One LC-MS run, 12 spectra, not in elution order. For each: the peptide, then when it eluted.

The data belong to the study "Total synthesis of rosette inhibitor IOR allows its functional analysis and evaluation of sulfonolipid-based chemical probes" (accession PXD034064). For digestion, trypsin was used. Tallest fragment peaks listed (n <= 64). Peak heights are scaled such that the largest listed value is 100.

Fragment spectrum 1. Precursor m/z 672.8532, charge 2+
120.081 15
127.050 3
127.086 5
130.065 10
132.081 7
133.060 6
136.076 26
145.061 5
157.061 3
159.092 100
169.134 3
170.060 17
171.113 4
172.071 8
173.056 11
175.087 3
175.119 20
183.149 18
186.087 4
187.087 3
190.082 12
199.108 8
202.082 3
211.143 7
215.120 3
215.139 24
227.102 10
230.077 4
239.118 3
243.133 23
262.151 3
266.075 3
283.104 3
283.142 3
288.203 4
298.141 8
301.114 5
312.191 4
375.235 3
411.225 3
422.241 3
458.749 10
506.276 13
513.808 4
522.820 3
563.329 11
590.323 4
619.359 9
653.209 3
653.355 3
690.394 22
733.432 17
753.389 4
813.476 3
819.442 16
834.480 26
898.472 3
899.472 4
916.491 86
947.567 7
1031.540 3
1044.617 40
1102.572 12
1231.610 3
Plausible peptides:
- IEWPEAISMLR: almost certain
Assignments: 159.09 = immonium W | 175.12 = y(1) | 199.11 = internal PE-CO | 215.14 = a(2) | 227.10 = internal PE | 243.13 = b(2) | 288.20 = y(2) | 298.14 = internal PEA | 411.23 = internal PEAI | 458.75 = y(8)(2+) | 506.28 = y(4) | 619.36 = y(5) | 690.39 = y(6) | 819.44 = y(7) | 899.47 = y(8)-NH3 | 916.49 = y(8) | 1102.57 = y(9) | 1231.61 = y(10)
Retention time: 80.2 min

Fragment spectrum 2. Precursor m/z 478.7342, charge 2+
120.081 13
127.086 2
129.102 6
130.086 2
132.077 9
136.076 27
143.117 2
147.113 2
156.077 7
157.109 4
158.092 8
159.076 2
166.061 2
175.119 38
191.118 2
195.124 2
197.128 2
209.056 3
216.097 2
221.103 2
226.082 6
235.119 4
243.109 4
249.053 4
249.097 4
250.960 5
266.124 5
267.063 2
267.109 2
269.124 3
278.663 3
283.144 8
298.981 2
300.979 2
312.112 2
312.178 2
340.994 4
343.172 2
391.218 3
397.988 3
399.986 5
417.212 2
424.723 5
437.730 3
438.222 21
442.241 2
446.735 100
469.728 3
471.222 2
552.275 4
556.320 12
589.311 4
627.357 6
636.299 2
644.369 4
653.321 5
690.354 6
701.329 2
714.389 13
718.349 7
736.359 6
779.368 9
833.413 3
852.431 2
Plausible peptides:
- RM[+15.9949]TTFER: highly likely
Assignments: 120.08 = immonium F | 157.11 = y(1)-H2O | 158.09 = y(1)-NH3 | 175.12 = y(1) | 442.24 = b(4)-CH4SO | 446.74 = p-CH4SO(2+) | 469.73 = p-H2O(2+) | 552.28 = y(4) | 589.31 = b(5)-CH4SO | 636.30 = y(5)-NH3 | 653.32 = b(5) | 718.35 = b(6)-CH4SO | 736.36 = y(6)-CH4SO
Retention time: 17.2 min

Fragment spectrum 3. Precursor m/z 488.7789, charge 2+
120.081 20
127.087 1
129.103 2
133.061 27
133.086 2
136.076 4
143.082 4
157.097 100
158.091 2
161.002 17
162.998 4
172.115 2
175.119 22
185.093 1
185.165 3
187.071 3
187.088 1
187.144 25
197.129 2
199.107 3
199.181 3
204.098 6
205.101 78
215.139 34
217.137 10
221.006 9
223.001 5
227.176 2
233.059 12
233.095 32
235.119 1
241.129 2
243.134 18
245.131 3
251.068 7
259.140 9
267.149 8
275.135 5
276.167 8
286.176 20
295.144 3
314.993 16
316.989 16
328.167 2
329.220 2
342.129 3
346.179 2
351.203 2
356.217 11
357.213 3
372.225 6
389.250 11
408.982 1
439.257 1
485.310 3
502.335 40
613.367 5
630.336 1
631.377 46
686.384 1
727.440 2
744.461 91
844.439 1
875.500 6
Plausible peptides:
- TMLELLTR: almost certain
Assignments: 158.09 = y(1)-NH3 | 175.12 = y(1) | 187.14 = internal LT-CO | 197.13 = internal LT-H2O | 199.18 = internal LL-CO | 205.10 = a(2) | 215.14 = internal LT | 217.14 = internal ML-CO | 227.18 = internal LL | 233.10 = b(2) | 243.13 = internal LE | 245.13 = internal ML | 259.14 = y(2)-NH3 | 276.17 = y(2) | 328.17 = b(3)-H2O | 346.18 = b(3) | 356.22 = internal LEL | 372.23 = y(3)-NH3 | 389.25 = y(3) | 485.31 = y(4)-NH3 | 502.34 = y(4) | 613.37 = y(5)-H2O | 631.38 = y(5) | 727.44 = y(6)-NH3 | 744.46 = y(6) | 875.50 = y(7)
Retention time: 66.2 min

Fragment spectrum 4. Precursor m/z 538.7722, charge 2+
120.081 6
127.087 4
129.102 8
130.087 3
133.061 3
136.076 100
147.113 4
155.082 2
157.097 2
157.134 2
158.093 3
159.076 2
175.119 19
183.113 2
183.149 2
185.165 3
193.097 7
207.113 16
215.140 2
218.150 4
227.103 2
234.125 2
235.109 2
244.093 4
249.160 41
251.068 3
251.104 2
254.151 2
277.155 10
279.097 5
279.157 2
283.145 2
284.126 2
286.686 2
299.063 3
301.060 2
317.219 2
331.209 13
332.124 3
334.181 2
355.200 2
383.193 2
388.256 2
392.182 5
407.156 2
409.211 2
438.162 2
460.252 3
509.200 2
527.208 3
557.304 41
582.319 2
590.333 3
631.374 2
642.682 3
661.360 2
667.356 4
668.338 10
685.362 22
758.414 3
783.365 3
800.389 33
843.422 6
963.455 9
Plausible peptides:
- LYDQPEGVR: almost certain
Assignments: 129.10 = internal GV-CO | 136.08 = immonium Y | 157.10 = internal GV | 158.09 = y(1)-NH3 | 175.12 = y(1) | 227.10 = internal PE | 244.09 = internal DQ | 249.16 = a(2) | 251.10 = internal YD-CO | 277.16 = b(2) | 279.10 = internal YD | 279.16 = y(5)(2+) | 284.13 = internal PEG | 331.21 = y(3) | 334.18 = y(6)-H2O(2+) | 383.19 = internal PEGV | 392.18 = b(3) | 407.16 = internal YDQ | 460.25 = y(4) | 557.30 = y(5) | 667.36 = y(6)-H2O | 668.34 = y(6)-NH3 | 685.36 = y(6) | 783.37 = y(7)-NH3 | 800.39 = y(7) | 963.46 = y(8)
Retention time: 32.9 min

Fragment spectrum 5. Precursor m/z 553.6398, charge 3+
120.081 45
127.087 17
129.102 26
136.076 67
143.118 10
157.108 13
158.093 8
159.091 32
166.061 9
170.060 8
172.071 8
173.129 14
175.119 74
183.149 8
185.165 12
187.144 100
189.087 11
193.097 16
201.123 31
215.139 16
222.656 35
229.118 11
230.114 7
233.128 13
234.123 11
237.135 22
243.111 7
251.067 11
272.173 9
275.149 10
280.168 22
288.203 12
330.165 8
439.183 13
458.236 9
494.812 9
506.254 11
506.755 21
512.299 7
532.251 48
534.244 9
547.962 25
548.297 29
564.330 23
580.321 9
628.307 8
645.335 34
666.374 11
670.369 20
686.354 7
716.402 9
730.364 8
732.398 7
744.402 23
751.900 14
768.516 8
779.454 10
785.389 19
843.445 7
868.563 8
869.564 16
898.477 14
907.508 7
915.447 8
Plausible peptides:
- RYPDLVLNEDRLR: almost certain
Assignments: 136.08 = immonium Y | 157.11 = y(1)-H2O | 158.09 = y(1)-NH3 | 175.12 = y(1) | 222.66 = y(3)(2+) | 280.17 = y(4)(2+) | 288.20 = y(2) | 532.25 = b(4) | 547.96 = p-NH3(3+) | 548.30 = p-NH3(3+) 13C | 564.33 = y(9)(2+) | 628.31 = b(5)-NH3 | 645.34 = b(5) | 670.37 = y(11)(2+) | 686.35 = b(11)(2+) | 744.40 = b(6) | 751.90 = y(12)(2+) | 785.39 = y(6)-NH3 | 898.48 = y(7)-NH3
Retention time: 50.4 min

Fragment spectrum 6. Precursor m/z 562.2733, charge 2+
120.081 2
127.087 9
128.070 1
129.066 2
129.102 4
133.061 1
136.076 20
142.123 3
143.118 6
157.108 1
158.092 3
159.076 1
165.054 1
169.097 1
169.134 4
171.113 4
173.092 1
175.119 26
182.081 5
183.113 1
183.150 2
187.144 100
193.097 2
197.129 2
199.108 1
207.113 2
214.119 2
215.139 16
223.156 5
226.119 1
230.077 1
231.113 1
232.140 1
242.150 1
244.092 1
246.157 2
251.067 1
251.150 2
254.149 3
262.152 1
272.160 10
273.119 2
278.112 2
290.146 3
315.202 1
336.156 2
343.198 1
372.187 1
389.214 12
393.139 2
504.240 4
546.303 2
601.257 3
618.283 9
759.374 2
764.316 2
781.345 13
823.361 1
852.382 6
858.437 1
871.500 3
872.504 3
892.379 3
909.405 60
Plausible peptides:
- TLGAYNDVDR: almost certain
Assignments: 129.07 = internal GA | 136.08 = immonium Y | 143.12 = internal LG-CO | 157.11 = y(1)-H2O | 158.09 = y(1)-NH3 | 171.11 = internal LG | 175.12 = y(1) | 187.14 = a(2) | 197.13 = b(2)-H2O | 215.14 = b(2) | 230.08 = internal ND | 242.15 = internal LGA | 254.15 = b(3)-H2O | 272.16 = b(3) | 273.12 = y(2)-NH3 | 278.11 = internal YN | 290.15 = y(2) | 315.20 = a(4) | 343.20 = b(4) | 372.19 = y(3)-NH3 | 389.21 = y(3) | 393.14 = internal YND | 504.24 = y(4) | 601.26 = y(5)-NH3 | 618.28 = y(5) | 764.32 = y(6)-NH3 | 781.35 = y(6) | 852.38 = y(7) | 892.38 = y(8)-NH3 | 909.41 = y(8)
Retention time: 35.1 min

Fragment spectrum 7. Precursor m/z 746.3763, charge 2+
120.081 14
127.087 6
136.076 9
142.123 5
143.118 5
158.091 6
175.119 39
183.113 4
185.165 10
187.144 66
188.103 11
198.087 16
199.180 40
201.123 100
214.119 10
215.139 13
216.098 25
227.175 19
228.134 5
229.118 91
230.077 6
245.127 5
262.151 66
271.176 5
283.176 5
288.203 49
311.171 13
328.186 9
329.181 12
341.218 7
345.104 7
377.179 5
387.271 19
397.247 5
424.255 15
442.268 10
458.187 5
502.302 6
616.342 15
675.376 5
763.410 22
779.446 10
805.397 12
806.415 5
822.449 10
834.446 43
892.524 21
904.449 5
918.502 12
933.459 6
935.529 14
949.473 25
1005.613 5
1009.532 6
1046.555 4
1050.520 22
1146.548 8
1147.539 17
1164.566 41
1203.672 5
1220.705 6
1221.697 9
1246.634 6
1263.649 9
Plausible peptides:
- DLVNTDAFNDVLR: almost certain
Assignments: 120.08 = immonium F | 158.09 = y(1)-NH3 | 175.12 = y(1) | 188.10 = internal NT-CO | 198.09 = internal NT-H2O | 201.12 = a(2) | 214.12 = internal VN | 216.10 = internal NT | 229.12 = b(2) | 230.08 = internal ND | 271.18 = y(2)-NH3 | 288.20 = y(2) | 328.19 = b(3) | 387.27 = y(3) | 502.30 = y(4) | 616.34 = y(5) | 763.41 = y(6) | 834.45 = y(7) | 949.47 = y(8) | 1050.52 = y(9) | 1146.55 = y(10)-H2O | 1147.54 = y(10)-NH3 | 1164.57 = y(10)
Retention time: 76.6 min

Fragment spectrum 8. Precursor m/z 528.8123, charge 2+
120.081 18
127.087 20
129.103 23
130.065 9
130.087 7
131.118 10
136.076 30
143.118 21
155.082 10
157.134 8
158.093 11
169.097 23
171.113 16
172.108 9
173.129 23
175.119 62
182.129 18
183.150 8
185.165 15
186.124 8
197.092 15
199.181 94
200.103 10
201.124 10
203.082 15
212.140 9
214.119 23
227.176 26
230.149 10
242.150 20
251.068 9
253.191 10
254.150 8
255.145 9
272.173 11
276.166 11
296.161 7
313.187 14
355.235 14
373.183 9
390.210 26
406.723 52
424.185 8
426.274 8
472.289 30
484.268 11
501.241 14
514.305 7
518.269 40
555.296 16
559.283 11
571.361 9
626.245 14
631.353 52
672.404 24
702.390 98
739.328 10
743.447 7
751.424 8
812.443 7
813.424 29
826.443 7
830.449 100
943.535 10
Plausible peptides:
- LLQALQNTR: almost certain
Assignments: 158.09 = y(1)-NH3 | 172.11 = internal QA-CO | 175.12 = y(1) | 199.18 = a(2) | 200.10 = internal QA | 227.18 = b(2) | 242.15 = internal LQ | 276.17 = y(2) | 313.19 = internal LQA | 355.24 = b(3) | 373.18 = y(3)-NH3 | 390.21 = y(3) | 406.72 = y(7)-H2O(2+) | 426.27 = b(4) | 501.24 = y(4)-NH3 | 518.27 = y(4) | 631.35 = y(5) | 702.39 = y(6) | 812.44 = y(7)-H2O | 813.42 = y(7)-NH3 | 830.45 = y(7) | 943.54 = y(8)
Retention time: 42.5 min

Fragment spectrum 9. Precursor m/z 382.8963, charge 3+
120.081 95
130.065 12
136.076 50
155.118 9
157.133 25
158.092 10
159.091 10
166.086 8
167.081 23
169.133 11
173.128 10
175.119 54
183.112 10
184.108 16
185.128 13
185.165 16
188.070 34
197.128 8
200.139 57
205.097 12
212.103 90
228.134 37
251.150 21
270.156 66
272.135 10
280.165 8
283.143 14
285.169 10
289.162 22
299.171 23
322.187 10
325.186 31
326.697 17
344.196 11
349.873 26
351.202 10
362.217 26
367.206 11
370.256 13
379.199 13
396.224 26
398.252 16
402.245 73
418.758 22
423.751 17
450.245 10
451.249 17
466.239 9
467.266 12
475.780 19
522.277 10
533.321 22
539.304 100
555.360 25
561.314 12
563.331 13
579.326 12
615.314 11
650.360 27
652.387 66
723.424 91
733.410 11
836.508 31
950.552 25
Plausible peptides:
- VPNLAIHLNR: almost certain
Assignments: 157.13 = internal LA-CO | 158.09 = y(1)-NH3 | 169.13 = a(2) | 175.12 = y(1) | 184.11 = internal PN-CO | 185.13 = internal LA | 197.13 = b(2) | 200.14 = internal NL-CO | 212.10 = internal PN | 228.13 = internal NL | 251.15 = internal IH | 270.16 = y(4)(2+) | 272.14 = y(2)-NH3 | 289.16 = y(2) | 299.17 = internal NLA | 322.19 = internal AIH | 325.19 = internal PNL | 326.70 = y(5)(2+) | 349.87 = y(9)(3+) | 362.22 = y(6)(2+) | 396.22 = internal PNLA | 402.25 = y(3) | 418.76 = y(7)(2+) | 467.27 = y(8)-NH3(2+) | 475.78 = y(8)(2+) | 522.28 = y(4)-NH3 | 539.30 = y(4) | 652.39 = y(5) | 723.42 = y(6) | 836.51 = y(7) | 950.55 = y(8)
Retention time: 49.2 min

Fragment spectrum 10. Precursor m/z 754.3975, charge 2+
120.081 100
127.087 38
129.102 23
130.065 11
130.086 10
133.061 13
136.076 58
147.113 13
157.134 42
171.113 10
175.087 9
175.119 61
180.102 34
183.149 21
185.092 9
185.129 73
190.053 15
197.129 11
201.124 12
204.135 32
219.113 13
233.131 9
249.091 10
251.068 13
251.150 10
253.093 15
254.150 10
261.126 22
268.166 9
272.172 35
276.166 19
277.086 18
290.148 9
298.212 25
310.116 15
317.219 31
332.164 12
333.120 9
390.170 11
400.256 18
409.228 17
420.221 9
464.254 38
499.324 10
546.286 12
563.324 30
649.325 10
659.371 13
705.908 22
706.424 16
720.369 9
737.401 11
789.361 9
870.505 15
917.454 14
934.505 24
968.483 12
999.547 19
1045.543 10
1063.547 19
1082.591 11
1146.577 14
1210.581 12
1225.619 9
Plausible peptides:
- IAIM[+15.9949]EGNTVVM[+15.9949]LGK: almost certain
Assignments: 129.10 = y(1)-H2O | 130.09 = y(1)-NH3 | 147.11 = y(1) | 157.13 = a(2) | 185.13 = b(2) | 204.14 = y(2) | 298.21 = b(3) | 317.22 = y(3) | 332.16 = internal AIM[+15.9949] | 390.17 = internal IM[+15.9949]E | 400.26 = y(4)-CH4SO | 464.25 = y(4) | 499.32 = y(5)-CH4SO | 563.32 = y(5) | 870.51 = y(9)-CH4SO | 934.51 = y(9) | 999.55 = y(10)-CH4SO | 1045.54 = y(10)-H2O | 1063.55 = y(10) | 1146.58 = y(11)-CH4SO | 1210.58 = y(11)
Retention time: 58.5 min

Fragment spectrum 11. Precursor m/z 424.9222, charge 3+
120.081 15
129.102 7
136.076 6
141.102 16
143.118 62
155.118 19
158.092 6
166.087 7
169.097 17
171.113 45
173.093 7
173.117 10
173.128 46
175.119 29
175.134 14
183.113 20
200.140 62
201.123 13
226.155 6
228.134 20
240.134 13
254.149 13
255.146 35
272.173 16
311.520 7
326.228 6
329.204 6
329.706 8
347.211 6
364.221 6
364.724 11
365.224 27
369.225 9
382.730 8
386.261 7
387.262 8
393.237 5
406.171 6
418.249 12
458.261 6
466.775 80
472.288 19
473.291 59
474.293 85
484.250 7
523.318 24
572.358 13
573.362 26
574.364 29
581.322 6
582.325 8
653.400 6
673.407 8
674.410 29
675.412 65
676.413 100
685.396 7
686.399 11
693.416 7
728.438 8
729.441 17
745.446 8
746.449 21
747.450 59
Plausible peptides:
- NILPAAPARPPR: almost certain
Assignments: 158.09 = y(1)-NH3 | 175.12 = y(1) | 200.14 = a(2) | 228.13 = b(2) | 240.13 = internal PAA | 255.15 = y(2)-NH3 | 272.17 = y(2) | 311.52 = y(9)(3+) | 347.21 = y(6)(2+) | 369.23 = y(3) | 382.73 = y(7)(2+) | 418.25 = y(8)(2+) | 458.26 = y(9)-NH3(2+) | 466.78 = y(9)(2+) | 523.32 = y(10)(2+) | 693.42 = y(6)
Retention time: 42.1 min

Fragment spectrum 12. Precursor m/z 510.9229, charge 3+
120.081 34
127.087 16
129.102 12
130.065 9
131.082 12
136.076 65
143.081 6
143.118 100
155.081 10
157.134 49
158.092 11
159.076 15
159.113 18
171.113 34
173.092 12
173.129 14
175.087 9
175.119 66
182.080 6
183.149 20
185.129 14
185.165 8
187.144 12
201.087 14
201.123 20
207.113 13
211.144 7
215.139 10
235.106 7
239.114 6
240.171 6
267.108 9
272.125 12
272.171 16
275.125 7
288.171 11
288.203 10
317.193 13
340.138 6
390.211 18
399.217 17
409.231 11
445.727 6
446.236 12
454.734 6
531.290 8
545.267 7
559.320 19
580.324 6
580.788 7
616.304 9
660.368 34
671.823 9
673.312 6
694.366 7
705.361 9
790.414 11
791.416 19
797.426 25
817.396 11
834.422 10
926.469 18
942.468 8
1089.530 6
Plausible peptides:
- AVEAAYEHTIEAAR: almost certain
Assignments: 136.08 = immonium Y | 143.08 = internal AA | 143.12 = a(2) | 158.09 = y(1)-NH3 | 171.11 = b(2) | 173.09 = internal EA-CO | 175.12 = y(1) | 187.14 = internal TI-CO | 201.09 = internal EA | 207.11 = internal AY-CO | 215.14 = internal TI | 235.11 = internal AY | 239.11 = internal HT | 267.11 = internal EH | 272.13 = internal EAA | 317.19 = y(3) | 390.21 = y(7)-H2O(2+) | 399.22 = y(7)(2+) | 446.24 = y(4) | 454.73 = y(8)-H2O(2+) | 545.27 = y(9)(2+) | 559.32 = y(5) | 580.79 = y(10)(2+) | 616.30 = y(11)(2+) | 660.37 = y(6) | 671.82 = y(12)-H2O(2+) | 797.43 = y(7) | 926.47 = y(8) | 1089.53 = y(9)
Retention time: 41.4 min